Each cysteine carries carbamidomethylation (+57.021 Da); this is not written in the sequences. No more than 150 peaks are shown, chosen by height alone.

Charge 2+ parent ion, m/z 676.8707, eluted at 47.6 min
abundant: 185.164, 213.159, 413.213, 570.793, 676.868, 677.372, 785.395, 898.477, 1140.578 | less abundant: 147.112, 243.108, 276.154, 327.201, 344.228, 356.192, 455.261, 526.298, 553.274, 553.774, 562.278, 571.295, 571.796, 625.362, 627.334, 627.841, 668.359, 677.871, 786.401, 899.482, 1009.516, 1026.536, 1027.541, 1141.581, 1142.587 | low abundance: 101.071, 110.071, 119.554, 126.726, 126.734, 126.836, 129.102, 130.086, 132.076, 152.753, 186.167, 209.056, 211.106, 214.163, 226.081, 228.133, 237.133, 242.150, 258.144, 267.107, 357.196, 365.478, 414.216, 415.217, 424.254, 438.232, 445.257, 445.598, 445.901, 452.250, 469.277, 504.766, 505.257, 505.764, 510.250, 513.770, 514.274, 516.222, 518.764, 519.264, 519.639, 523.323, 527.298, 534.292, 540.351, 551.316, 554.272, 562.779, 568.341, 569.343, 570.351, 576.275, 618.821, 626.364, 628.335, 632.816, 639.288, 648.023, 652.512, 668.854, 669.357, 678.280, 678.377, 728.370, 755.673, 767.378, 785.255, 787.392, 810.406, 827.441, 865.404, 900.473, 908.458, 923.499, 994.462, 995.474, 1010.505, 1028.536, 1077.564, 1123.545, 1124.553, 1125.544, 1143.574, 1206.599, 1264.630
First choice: VLNQLCVLHEK - 0.99
Modified residues: only the fixed ones | Calculated mass: 1351.7282 Da | Precursor mass error: -1.0 ppm | Matched intensity: 84% | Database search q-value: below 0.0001 | Source protein: Albumin (ALB, P02768) | Position in protein: 480-490 | Termini: one end was not made by the enzyme | Residues whose order the peaks leave open: none
What each peak is: [(101.071, "imm Q"), (110.071, "imm H"), (129.102, "y1-H2O"), (130.086, "y1-NH3"), (147.112, "y1"), (185.164, "a2"), (186.167, "a2 M+1"), (213.159, "b2"), (214.163, "b2 M+1"), (228.133, "int LN"), (242.150, "int QL"), (243.108, "int NQ"), (258.144, "y2-H2O"), (267.107, "int HE"), (276.154, "y2"), (327.201, "b3"), (356.192, "int LNQ"), (357.196, "int LNQ M+1"), (413.213, "y3"), (414.216, "y3 M+1"), (415.217, "y3 M+2"), (438.232, "b4-NH3"), (455.261, "b4"), (469.277, "int LNQL"), (504.766, "y8-H2O^2"), (505.257, "y8-NH3^2"), (510.250, "int CVLH"), (513.770, "y8^2"), (514.274, "y8^2 M+1"), (516.222, "int NQLC"), (526.298, "y4"), (527.298, "y4 M+1"), (540.351, "a5"), (551.316, "b5-NH3"), (562.278, "y9-NH3^2"), (562.779, "y9-NH3^2 M+1"), (568.341, "b5"), (569.343, "b5 M+1"), (570.793, "y9^2"), (571.295, "y9^2 M+1"), (571.796, "y9^2 M+2"), (618.821, "y10-NH3^2"), (625.362, "y5"), (626.364, "y5 M+1"), (627.334, "y10^2"), (627.841, "y10^2 M+1"), (668.359, "precursor-NH3^2"), (676.868, "precursor^2"), (677.372, "precursor^2 M+1"), (677.871, "precursor^2 M+2"), (678.377, "precursor^2 M+3"), (728.370, "b6"), (767.378, "y6-H2O"), (785.395, "y6"), (786.401, "y6 M+1"), (827.441, "b7"), (898.477, "y7"), (899.482, "y7 M+1"), (923.499, "b8-NH3"), (1009.516, "y8-NH3"), (1026.536, "y8"), (1027.541, "y8 M+1"), (1028.536, "y8 M+2"), (1123.545, "y9-NH3"), (1124.553, "y9-NH3 M+1"), (1140.578, "y9"), (1141.581, "y9 M+1"), (1142.587, "y9 M+2")]

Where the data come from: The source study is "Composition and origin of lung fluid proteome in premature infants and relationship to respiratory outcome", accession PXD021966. Species sampled: Homo sapiens. Sample details: material: tracheal aspirate; clinical group: intubated premature infant with lung injury. Peptides were produced with trypsin as the protease. Mass spectrometer: Q Exactive. Fragmentation method: HCD.